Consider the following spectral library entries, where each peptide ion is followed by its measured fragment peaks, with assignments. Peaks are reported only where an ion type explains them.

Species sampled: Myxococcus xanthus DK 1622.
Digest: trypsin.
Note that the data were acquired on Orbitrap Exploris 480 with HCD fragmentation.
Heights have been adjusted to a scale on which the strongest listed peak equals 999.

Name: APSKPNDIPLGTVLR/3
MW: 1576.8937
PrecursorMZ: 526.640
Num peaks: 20
268.166 31 internal-PLG
288.202 37 y2+
313.188 173 internal-PSK
327.131 69 internal-PND
355.678 190 b7++
378.243 506 y7++
384.224 61 b4+
412.222 42 b8++
440.215 51 internal-PNDI
460.749 30 b9++
488.324 54 y4+
545.342 573 y5+
639.316 53 internal-PSKPND
658.427 339 y6+
710.348 457 b7+
738.460 41 y7-NH3+
755.479 999 y7+
795.442 34 a8+
805.426 30 b8-H2O+
823.432 240 b8+
Certainty: 99%